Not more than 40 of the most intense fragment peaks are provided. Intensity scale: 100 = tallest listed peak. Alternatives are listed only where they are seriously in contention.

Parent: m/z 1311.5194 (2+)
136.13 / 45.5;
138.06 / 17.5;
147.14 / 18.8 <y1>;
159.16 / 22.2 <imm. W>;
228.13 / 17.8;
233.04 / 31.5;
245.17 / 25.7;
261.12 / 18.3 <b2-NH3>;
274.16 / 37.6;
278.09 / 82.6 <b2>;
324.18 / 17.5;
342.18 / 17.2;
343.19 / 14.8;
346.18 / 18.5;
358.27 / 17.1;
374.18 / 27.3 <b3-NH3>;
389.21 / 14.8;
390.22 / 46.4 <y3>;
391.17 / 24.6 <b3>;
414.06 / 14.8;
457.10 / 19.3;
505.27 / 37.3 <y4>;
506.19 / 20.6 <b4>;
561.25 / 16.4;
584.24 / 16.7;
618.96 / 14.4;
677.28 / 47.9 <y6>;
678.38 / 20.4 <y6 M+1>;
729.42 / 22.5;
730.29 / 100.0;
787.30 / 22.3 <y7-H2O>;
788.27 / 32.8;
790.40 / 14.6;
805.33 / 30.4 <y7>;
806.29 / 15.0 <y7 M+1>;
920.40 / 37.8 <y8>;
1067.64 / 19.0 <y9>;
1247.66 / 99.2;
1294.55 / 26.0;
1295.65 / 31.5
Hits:
1) YNLDEETTSAGSGDDFDQGDN(deam)GWK (90%)
Theoretical neutral mass: 2621.0314 Da | Precursor error: -2.7 ppm | Bond coverage: 10 of 23 | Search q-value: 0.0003 | Source protein: Transmembrane 9 superfamily member 1 (TM9SF1, O15321) | Taxon: Homo sapiens | Precursor neutral mass: 2621.024 Da | Order not fixed by the main ion series: Y1-N2, E5-D15, G19-D20, G22-W23

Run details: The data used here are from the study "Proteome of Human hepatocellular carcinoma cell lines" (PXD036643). The sample derives from Homo sapiens. Recorded for this sample: run type: fraction series; strain: HCCLM3; material: cultured cells; health: hepatocellular carcinoma; medium: DMEM with 10% fetal bovine serum; extract: whole-cell lysate tryptic peptides, high-pH reversed-phase fractionated; fraction: 1. The digestion used trypsin. Instrument used: Q Exactive HF. Fragmentation used: HCD. Expect fragment mass errors of up to 0.5 m/z.